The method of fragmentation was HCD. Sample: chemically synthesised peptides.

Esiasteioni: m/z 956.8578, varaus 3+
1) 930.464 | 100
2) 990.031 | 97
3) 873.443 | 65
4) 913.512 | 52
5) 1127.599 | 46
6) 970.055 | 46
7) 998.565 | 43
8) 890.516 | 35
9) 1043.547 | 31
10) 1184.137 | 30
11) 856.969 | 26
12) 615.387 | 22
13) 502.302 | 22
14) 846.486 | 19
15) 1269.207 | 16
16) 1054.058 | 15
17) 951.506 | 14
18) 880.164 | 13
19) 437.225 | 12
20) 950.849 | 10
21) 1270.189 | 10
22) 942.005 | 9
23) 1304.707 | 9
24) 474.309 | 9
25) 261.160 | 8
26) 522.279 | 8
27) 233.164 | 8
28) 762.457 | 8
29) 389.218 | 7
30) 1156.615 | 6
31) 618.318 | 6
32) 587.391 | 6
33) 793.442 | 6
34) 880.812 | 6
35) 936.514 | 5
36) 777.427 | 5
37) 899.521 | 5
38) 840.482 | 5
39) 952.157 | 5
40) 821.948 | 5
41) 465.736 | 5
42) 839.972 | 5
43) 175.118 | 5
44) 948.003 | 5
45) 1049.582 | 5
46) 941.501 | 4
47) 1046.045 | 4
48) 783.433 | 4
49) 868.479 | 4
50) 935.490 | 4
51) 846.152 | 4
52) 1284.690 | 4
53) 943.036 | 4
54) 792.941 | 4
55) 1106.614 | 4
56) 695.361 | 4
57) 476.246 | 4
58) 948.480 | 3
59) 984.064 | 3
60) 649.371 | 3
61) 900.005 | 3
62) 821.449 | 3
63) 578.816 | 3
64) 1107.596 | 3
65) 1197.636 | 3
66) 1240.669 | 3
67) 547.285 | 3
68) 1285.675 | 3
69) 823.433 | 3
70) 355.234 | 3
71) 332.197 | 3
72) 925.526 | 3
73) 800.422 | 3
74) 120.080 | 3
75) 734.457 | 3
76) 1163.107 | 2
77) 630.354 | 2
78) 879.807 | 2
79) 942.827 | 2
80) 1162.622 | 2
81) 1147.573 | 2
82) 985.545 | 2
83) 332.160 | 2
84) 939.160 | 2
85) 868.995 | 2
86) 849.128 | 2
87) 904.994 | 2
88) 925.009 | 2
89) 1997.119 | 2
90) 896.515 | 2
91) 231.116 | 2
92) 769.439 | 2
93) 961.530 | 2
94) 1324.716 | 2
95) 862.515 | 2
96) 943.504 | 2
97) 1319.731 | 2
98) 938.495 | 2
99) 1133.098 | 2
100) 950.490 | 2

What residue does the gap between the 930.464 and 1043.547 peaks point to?
The residue matching the gap of 113.083 is leucine or isoleucine (L/I), residue mass 113.084.

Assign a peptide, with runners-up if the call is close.
FLAGLIFQPPARC[Carbamidomethyl]LGALLGPSAAASVDR
ID confidence: high, 99%

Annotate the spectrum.
120.080 F immonium
175.118 y1
233.164 a2
261.160 b2
332.197 b3
355.234 int LAGL
389.218 b4
437.225 y9^2
465.736 y10^2
474.309 a5
476.246 y4
502.302 b5
522.279 y11^2
547.285 y5
578.816 y12^2
587.391 a6
615.387 b6
618.318 y6
734.457 a7
762.457 b7
792.941 b14^2
793.442 b14^2 isotope
821.449 b15^2
821.948 b15^2 isotope
856.969 b16^2
862.515 a8
873.443 y9
890.516 b8
904.994 b17-17^2
913.512 b17^2
930.464 y10
941.501 y19^2
942.005 y19^2 isotope
950.849 p-18^3
961.530 b18-17^2
970.055 b18^2
990.031 y20^2
998.565 b19^2
1043.547 y11
1054.058 y21^2
1127.599 y22^2
1184.137 y23^2
1240.669 b25^2
1284.690 y14
1304.707 y26^2

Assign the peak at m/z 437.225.
The ion observed at m/z 437.225 is y9^2. It represents the last 9 residues (PSAAASVDR), charge 2+.

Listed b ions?
b2, b3, b4, b5, b6, b7, b8, b14, b15, b16, b17, b18, b19 and b25.